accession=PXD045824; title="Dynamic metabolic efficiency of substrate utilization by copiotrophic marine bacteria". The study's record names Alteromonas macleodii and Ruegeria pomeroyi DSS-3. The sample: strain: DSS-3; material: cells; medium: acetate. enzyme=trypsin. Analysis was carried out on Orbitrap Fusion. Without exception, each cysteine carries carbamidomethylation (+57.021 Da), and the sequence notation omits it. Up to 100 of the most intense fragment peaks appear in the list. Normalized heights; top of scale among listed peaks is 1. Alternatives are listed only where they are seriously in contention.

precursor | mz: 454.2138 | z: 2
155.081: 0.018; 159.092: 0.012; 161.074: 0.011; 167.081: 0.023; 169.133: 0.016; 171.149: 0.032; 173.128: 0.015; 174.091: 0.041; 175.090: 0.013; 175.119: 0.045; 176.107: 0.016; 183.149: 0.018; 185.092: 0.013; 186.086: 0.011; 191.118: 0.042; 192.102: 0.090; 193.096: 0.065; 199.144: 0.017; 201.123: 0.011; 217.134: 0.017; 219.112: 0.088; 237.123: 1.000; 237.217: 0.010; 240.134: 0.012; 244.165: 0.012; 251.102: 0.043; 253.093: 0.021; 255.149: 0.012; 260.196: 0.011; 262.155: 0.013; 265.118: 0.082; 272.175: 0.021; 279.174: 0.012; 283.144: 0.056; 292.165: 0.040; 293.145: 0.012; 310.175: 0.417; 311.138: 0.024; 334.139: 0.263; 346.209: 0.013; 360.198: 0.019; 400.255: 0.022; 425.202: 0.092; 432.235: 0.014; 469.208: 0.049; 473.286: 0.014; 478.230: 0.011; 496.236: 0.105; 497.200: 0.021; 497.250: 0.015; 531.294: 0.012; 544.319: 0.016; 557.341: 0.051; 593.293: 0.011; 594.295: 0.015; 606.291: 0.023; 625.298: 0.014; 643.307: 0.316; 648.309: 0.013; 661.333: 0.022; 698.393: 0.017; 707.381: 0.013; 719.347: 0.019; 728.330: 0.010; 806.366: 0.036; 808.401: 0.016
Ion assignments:
y(2)+ +YK 310.175
y(3)+ +D 425.202
y(4)+ +A 496.236
y(5)+ +F 643.307
y(6)+ +Y 806.366
b(2)+ +TY 265.118
y(2)-H2O+ 292.165
y(4)-H2O+ 478.230
y(5)-H2O+ 625.298
a(2)+ 237.123
FA-CO internal 191.118
FA internal 219.112
YF-CO internal 283.144
YF internal 311.138
FAD internal 334.139
YFAD internal 497.200
Suggested sequence: TYFADYK
Confidence: confident
Mods: none
Chemical formula: C44H58N8O13
Monoisotopic mass: 906.4123 Da
Precursor error: +0.8 ppm
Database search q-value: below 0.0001
Source protein: Acetyl-coenzyme A synthetase (acs, Q5LSF5)
Location: 493-499
Order not fixed by the main ion series: Y6-K7